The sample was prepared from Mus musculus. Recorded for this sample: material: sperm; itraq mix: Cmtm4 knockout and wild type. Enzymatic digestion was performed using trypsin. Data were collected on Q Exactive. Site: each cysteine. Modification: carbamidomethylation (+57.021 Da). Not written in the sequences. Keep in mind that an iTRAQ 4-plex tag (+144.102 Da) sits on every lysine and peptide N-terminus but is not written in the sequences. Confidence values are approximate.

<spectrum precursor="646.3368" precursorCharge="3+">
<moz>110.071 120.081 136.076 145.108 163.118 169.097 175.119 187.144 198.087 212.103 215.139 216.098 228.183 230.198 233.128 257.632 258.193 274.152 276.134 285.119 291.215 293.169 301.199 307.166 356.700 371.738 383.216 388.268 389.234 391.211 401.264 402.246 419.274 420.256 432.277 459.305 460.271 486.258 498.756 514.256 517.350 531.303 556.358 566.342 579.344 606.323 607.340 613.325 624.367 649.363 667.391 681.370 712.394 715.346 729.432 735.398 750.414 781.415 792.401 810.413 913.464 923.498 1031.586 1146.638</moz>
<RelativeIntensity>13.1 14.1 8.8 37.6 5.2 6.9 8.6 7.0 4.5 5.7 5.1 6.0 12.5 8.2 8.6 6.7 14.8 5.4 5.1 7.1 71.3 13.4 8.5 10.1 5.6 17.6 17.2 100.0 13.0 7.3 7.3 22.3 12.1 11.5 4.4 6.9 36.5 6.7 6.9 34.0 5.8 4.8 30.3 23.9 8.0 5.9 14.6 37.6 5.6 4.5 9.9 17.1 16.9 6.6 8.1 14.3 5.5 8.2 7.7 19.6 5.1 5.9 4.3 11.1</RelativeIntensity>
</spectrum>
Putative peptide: THMVVSNTLEDFQK
Assignment confidence: 0.99
Also possible: none in contention
Modifications: only the fixed ones | Elemental formula: C79[13C]6H137N21[15N]2O26S | Calculated monoisotopic mass: 1935.9968 Da | Explained intensity: 50% | Cleavages seen: 11 of 13 | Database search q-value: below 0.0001 | Protein's organism: Mus musculus | Observed mass: 1935.989 Da | Residues whose order the peaks leave open: T1-H2, S6-N7
Identified fragments: 110.071 -> immonium H; 120.081 -> immonium F; 145.108 -> intact tag; 187.144 -> int TL-CO; 198.087 -> int NT-H2O; 215.139 -> int TL; 216.098 -> int NT; 257.632 -> b3^2; 276.134 -> int FQ; 291.215 -> y1; 307.166 -> b4^2; 356.700 -> b5^2; 383.216 -> b2; 391.211 -> b6-H2O^2; 401.264 -> y2-H2O; 402.246 -> y2-NH3; 419.274 -> y2; 486.258 -> a3; 498.756 -> b8-H2O^2; 514.256 -> b3; 566.342 -> y3; 613.325 -> b4; 681.370 -> y4; 712.394 -> b5; 781.415 -> b6-H2O; 792.401 -> y5-H2O; 810.413 -> y5; 913.464 -> b7; 923.498 -> y6